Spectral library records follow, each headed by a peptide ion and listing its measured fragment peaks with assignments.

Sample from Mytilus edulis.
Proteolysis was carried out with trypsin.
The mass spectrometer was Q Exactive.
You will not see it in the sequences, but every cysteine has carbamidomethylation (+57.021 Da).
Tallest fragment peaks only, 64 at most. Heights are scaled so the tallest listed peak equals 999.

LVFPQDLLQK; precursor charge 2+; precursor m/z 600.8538
84.045 126 Q-NH3 immonium
84.081 172 K-NH3 immonium
86.097 999 L/I immonium
87.056 41
88.040 69 D immonium
91.054 30
101.071 93 Q immonium
102.055 67
110.071 116
120.081 662 F immonium
129.102 236 y1-H2O
130.086 110 y1-NH3
136.075 391
141.065 61
147.113 153 y1
158.092 179
159.076 29
169.097 29
173.128 31
175.118 86
183.149 87
185.165 493 a2
186.087 201
187.107 78
199.180 78
200.139 28
201.123 81 int. DL-CO
211.143 70
213.160 353 b2
215.103 111
215.138 33
226.118 109 int. PQ
229.118 70 int. DL
240.134 38
251.150 75
258.144 74 y2-NH3
261.155 103
274.186 69
301.113 98
325.187 27
341.145 110 int. PQD
357.173 31 int. QDL
360.222 91 b3
388.256 35 y3
398.218 85
412.729 36 y7-NH3^2
421.241 330 y7^2
426.235 27
454.229 164 int. PQDL
473.309 39
494.781 67 y8^2
501.336 38 y4
567.310 82 int. PQDLL
592.318 28
616.362 83 y5
695.377 36
744.420 89 y6
757.440 90
800.490 89
841.476 360 y7
882.443 35
988.546 173 y8
1014.579 76
1036.544 30
Reliability: high